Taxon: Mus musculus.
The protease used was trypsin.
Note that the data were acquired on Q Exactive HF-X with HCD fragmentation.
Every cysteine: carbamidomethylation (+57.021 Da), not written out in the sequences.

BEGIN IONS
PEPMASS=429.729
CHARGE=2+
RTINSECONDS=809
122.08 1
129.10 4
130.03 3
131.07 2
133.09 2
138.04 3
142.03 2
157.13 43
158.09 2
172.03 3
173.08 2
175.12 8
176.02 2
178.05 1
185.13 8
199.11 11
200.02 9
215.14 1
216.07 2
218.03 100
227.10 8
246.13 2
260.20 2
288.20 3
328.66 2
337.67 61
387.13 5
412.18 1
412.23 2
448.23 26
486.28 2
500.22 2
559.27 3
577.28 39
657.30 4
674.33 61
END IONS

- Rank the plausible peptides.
  AIPECLR
Chance of being right: 0.99
Not ruled out: none

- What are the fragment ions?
  157.13 is a2 | 158.09 is y1-NH3 | 175.12 is y1 | 185.13 is b2 | 199.11 is int. PE-CO | 227.10 is int. PE | 288.20 is y2 | 328.66 is y5-H2O++ | 337.67 is y5++ | 387.13 is int. PEC | 448.23 is y3 | 559.27 is y4-H2O | 577.28 is y4 | 657.30 is y5-NH3 | 674.33 is y5

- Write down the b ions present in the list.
  b2.

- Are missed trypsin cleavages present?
  Missed cleavages: none.

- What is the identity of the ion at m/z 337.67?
  m/z 337.67 is identified as y5++, representing the last 5 residues (PECLR), charge 2+.

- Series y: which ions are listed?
  y1, y2, y3, y4 and y5.